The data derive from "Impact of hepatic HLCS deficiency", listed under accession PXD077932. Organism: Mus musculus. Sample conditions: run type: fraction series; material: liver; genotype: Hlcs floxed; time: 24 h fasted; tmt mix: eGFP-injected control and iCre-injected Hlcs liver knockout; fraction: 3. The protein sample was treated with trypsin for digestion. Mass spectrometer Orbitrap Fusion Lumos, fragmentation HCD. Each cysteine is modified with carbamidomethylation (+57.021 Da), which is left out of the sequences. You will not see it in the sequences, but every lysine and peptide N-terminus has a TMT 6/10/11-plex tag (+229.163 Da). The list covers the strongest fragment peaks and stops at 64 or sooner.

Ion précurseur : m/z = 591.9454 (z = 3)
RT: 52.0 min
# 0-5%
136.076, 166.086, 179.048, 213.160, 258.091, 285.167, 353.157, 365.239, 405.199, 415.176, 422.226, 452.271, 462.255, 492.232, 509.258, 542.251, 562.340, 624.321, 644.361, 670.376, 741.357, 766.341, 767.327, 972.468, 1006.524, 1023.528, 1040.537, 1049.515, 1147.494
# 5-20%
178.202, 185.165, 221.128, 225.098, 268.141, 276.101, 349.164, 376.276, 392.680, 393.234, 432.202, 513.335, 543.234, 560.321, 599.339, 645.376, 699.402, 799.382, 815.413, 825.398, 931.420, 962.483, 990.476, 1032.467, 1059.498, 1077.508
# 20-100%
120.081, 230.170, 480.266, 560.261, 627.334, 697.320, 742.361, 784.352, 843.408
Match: YSFDTFSHQRPC (99%)
Modifications: only the fixed ones; Monoisotopic mass: 1772.8143 Da; Matched intensity: 83%; Backbone bonds with an ion: 11 of 11; Observed mass: 1772.814 Da; Termini: one end was not made by the enzyme; Order not fixed by the main ion series: none
Explained peaks: 120.081: imm(F) | 136.076: imm(Y) | 179.048: y(1) | 225.098: internal SH | 230.170: tag ion | 258.091: y(2)-H2O | 276.101: y(2) | 285.167: internal QR | 349.164: y(5) 2+ | 353.157: internal SHQ | 365.239: a(1) | 392.680: y(6) 2+ | 393.234: b(1) | 415.176: y(3)-NH3 | 422.226: internal HQR | 432.202: y(3) | 452.271: a(2) | 462.255: b(2)-H2O | 480.266: b(2) | 509.258: internal SHQR | 542.251: y(4)-H2O | 543.234: y(4)-NH3 | 560.261: y(4) | 599.339: a(3) | 627.334: b(3) | 697.320: y(5) | 741.357: b(10)-NH3 2+ | 742.361: b(4) | 766.341: y(6)-H2O | 767.327: y(6)-NH3 | 784.352: y(6) | 815.413: a(5) | 825.398: b(5)-H2O | 843.408: b(5) | 931.420: y(7) | 962.483: a(6) | 972.468: b(6)-H2O | 990.476: b(6) | 1032.467: y(8) | 1049.515: a(7) | 1059.498: b(7)-H2O | 1077.508: b(7) | 1147.494: y(9)